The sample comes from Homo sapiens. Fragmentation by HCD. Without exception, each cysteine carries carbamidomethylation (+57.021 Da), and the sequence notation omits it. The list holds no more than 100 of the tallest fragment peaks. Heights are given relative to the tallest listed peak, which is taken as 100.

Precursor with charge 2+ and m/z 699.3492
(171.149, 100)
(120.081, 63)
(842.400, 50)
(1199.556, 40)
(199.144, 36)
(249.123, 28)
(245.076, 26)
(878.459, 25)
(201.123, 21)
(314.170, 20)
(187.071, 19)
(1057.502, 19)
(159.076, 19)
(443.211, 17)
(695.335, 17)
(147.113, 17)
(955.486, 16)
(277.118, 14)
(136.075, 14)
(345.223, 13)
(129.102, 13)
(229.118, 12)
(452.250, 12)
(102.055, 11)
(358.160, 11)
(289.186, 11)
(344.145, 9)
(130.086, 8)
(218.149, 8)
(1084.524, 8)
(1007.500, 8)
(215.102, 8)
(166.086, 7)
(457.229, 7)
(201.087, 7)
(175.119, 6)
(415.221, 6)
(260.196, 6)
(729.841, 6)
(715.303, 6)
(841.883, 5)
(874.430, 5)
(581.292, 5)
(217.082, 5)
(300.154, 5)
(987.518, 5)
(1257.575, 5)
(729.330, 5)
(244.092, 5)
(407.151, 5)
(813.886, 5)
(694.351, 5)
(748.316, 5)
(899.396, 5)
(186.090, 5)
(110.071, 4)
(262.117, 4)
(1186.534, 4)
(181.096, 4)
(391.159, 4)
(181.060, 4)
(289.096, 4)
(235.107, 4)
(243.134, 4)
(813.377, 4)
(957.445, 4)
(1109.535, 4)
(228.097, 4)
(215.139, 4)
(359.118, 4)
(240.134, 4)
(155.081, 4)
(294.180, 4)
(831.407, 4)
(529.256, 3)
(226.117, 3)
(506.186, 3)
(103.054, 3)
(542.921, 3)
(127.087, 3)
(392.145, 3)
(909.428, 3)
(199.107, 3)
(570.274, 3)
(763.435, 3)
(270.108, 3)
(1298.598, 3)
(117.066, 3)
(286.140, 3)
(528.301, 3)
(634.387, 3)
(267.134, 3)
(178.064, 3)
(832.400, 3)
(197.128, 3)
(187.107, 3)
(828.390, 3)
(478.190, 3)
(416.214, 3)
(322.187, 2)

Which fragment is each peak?
y1 (147.113), y2 (218.149), y3 (289.186), y4 (452.250), y5 (581.292), y6 (695.335), y7 (842.400), y8 (955.486), y9 (1084.524), y10 (1199.556), b2 (199.144), b3 (314.170), b4 (443.211), y1-H2O (129.102), y1-NH3 (130.086), y2-NH3 (201.123), a2 (171.149), int(VD-CO) (187.107), int(VD) (215.102), int(EI-CO) (215.139), int(DE-CO) (217.082), int(YA) (235.107), int(EI) (243.134), int(NE) (244.092), int(DE) (245.076), int(FN) (262.117), int(VDE) (344.145), int(DEI) (358.160), int(FNE) (391.159), int(VDEI) (457.229), int(NEYA) (478.190), Imm-E (102.055), Imm-F (120.081), Imm-Y (136.075)

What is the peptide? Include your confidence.
1. VVDEIFNEYAAK (almost certain)

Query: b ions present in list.
b2, b3 and b4.

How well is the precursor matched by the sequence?
Against the calculated m/z of 699.3510, the error is -2.6 ppm.

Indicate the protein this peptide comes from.
RNA-splicing ligase RtcB homolog (RTCB, Q9Y3I0), residues 233 to 244.

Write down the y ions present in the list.
y1, y2, y3, y4, y5, y6, y7, y8, y9 and y10.